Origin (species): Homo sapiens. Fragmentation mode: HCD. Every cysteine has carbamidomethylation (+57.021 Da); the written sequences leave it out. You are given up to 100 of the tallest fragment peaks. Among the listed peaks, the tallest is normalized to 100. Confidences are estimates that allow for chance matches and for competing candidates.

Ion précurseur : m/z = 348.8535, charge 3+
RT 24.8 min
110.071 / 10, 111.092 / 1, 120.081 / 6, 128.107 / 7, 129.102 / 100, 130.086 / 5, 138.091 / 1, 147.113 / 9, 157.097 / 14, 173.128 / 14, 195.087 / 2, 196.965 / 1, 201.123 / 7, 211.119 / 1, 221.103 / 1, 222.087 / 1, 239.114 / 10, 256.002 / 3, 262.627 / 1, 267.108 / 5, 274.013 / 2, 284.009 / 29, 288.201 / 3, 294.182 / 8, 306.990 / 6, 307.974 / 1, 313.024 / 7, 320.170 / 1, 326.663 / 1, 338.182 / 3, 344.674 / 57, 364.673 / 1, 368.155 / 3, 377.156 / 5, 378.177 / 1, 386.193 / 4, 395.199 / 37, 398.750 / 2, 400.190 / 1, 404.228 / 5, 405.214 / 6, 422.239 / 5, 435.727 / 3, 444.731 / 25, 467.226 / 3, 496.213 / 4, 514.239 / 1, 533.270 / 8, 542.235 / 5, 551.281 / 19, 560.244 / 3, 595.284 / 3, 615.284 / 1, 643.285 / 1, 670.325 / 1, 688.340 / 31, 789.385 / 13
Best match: GVVTHEQFK (very strong, 99%)
PTMs: none
Formula: C47H73N13O14
Theoretical neutral mass: 1043.5400 Da
Mass error: -1.3 ppm
Explained intensity: 83%
Cleavages seen: 7 of 8
Source protein: Serine/threonine-protein kinase PAK 6 (PAK6, Q9NQU5)
Location: 383-391
Residues whose order the peaks leave open: G1-V2
Peak annotations:
mz,ion
110.07,imm(H)
120.08,imm(F)
129.10,a2
130.09,y1-NH3
147.11,y1
157.10,b2
173.13,VT-CO internal
201.12,VT internal
211.12,TH-CO internal
221.10,TH-H2O internal
239.11,TH internal
267.11,HE internal
294.18,y2
320.17,VTH-H2O internal
338.18,VTH internal
344.67,y5²⁺
368.16,THE internal
386.19,y6-H2O²⁺
395.20,y6²⁺
404.23,y3-H2O
405.21,y3-NH3
422.24,y3
435.73,y7-H2O²⁺
444.73,y7²⁺
467.23,VTHE internal
496.21,THEQ internal
533.27,y4-H2O
542.24,HEQF internal
551.28,y4
670.33,y5-H2O
688.34,y5
789.39,y6